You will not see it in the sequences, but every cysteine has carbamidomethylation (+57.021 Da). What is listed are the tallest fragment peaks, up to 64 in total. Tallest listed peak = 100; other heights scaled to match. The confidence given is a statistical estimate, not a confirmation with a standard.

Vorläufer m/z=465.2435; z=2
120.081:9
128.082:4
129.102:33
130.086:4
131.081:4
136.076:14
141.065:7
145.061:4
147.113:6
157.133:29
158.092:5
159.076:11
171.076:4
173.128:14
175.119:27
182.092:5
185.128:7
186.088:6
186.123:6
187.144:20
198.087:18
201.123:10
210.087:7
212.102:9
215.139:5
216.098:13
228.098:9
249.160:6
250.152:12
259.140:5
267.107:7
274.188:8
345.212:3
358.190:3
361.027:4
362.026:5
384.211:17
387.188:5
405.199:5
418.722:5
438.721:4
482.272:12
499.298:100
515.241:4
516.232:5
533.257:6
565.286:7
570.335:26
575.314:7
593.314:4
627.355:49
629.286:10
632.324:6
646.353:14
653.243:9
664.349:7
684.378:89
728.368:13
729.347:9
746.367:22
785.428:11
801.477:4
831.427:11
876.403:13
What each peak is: 175.12 -> y1+ +R; 499.30 -> y4+ +PNL; 570.34 -> y5+ +A; 627.36 -> y6+ +G; 684.38 -> y7+ +G; 785.43 -> y8+ +T; 145.06 -> b2+ +GS; 158.09 -> y1-NH3+; 482.27 -> y4-NH3+; 384.21 -> y8-H2O++; 228.10 -> b3-H2O+; 131.08 -> int TG-CO; 141.07 -> int TG-H2O; 159.08 -> int TG; 186.09 -> int GGA; 198.09 -> int TGG-H2O; 212.10 -> int PN; 216.10 -> int TGG
Ranking:
1. GSTGGAPNLR 0.99
Modifications: none
Formula: C37H64N14O14
Monoisotopic mass: 928.4726 Da
Error: -0.2 ppm
Intensity explained: 51%
Bond coverage: 6 of 9
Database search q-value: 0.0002
Taxon: Homo sapiens
Order not shown by the fragments: G1-S2, P7-L9

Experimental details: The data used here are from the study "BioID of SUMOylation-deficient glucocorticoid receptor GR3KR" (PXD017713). Species of origin: Homo sapiens. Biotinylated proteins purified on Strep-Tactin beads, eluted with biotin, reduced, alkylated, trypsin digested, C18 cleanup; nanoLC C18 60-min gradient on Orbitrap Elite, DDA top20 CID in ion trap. Sample details: strain: Flp-In 293 T-REx; material: cells; genotype: BirA*-GR3KR SUMOylation-deficient glucocorticoid receptor (K277,293,703R), tetracycline-inducible; treatment: vehicle (ethanol); time: 6 h; extract: Strep-Tactin biotin pull-down. Protease for the digest: trypsin. Instrument: LTQ Orbitrap Elite (fragmentation by HCD).